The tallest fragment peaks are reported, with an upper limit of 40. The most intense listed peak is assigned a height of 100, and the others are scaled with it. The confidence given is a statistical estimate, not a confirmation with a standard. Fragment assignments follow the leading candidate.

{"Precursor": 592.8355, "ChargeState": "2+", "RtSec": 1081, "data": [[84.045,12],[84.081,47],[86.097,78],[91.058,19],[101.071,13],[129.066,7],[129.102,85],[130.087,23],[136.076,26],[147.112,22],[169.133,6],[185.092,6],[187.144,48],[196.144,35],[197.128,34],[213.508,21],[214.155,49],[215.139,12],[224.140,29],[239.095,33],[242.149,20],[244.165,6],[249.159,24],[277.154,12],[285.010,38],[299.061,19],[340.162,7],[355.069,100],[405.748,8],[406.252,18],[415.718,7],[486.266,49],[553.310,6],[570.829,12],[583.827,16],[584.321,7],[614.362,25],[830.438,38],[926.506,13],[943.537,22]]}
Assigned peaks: 147.112 (y1 +K), 486.266 (y4 +PNQ), 614.362 (y5 +K), 830.438 (y7 +TD), 415.718 (y7²⁺), 242.149 (b2 +QL), 129.102 (y1-H2O), 130.087 (y1-NH3), 224.140 (b2-H2O), 101.071 (a1), 214.155 (a2), 583.827 (prec-H2O²⁺), 584.321 (prec-NH3²⁺), 340.162 (internal PNQ), 84.045 (imm(Q-NH3)), 84.081 (imm(K-NH3)), 86.097 (imm(L/I))
Rank 1: QLITDKPNQK [0.99]
Theoretical neutral mass: 1183.6561 Da
Cleavages seen: 5 of 9
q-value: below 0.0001
Protein match: Alanine--tRNA ligase (DPMN_169393, A0A9D4DV47)
Position in protein: 688-697
Residues whose order the peaks leave open: Q1-L2, T4-D5, P7-Q9

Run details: The sample under study is from Dreissena polymorpha. Protease used: trypsin. Which instrument? Q Exactive HF.